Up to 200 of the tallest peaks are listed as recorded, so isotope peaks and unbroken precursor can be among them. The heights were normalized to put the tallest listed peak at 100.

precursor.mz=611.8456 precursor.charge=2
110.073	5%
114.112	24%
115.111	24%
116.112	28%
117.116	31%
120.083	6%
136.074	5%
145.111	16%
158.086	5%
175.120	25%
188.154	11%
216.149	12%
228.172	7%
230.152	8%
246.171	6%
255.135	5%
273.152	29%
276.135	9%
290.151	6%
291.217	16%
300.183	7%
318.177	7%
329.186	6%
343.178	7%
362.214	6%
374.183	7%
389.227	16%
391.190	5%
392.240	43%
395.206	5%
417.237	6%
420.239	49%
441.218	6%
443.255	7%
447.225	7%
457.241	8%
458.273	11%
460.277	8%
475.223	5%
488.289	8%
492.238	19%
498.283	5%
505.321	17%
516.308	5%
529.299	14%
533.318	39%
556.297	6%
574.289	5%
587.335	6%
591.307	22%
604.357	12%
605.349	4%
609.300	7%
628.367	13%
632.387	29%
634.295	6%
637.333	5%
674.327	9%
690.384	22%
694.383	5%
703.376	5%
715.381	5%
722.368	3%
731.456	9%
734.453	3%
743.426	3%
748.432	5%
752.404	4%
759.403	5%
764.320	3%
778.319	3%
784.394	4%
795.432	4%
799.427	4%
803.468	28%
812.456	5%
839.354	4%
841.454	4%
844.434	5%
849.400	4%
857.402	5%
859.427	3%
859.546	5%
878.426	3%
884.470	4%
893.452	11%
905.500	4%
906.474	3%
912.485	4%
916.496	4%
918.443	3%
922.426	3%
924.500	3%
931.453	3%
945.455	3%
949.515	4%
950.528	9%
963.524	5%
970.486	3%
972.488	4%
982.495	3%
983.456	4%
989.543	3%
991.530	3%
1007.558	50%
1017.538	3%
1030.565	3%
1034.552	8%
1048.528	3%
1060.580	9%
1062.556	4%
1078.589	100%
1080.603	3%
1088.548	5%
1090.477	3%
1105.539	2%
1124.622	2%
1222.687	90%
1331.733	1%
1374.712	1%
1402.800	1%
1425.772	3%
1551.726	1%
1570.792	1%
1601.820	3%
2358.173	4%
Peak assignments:
175.120: y1 +R
290.151: y2 +D
391.190: y3 +T
492.238: y4 +T
591.307: y5 +V
690.384: y6 +V
803.468: y7 +L
950.528: y8 +F
1007.558: y9 +G
216.149: b1 +[+144.1021]-A
420.239: b3 +GF
533.318: b4 +L
632.387: b5 +V
731.456: b6 +V
475.223: y4-NH3
574.289: y5-NH3
989.543: y9-H2O
1030.565: b9-H2O
188.154: a1
392.240: a3
1222.687: precursor
120.083: F immonium
145.111: tag ion
114.112: reporter
115.111: reporter
116.112: reporter
117.116: reporter
Candidates:
#1 [+144.1021]-AGFLVVTTDR (moderate, 65%)
#2 [+144.1021]-AGFIVVTTDR (very weak, 30%)
The sequence fits with Ile and with Leu.

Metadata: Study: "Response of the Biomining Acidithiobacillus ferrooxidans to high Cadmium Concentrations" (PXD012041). Derived from Acidithiobacillus ferrooxidans ATCC 53993. The protein sample was treated with trypsin for digestion. Which instrument? TripleTOF 5600.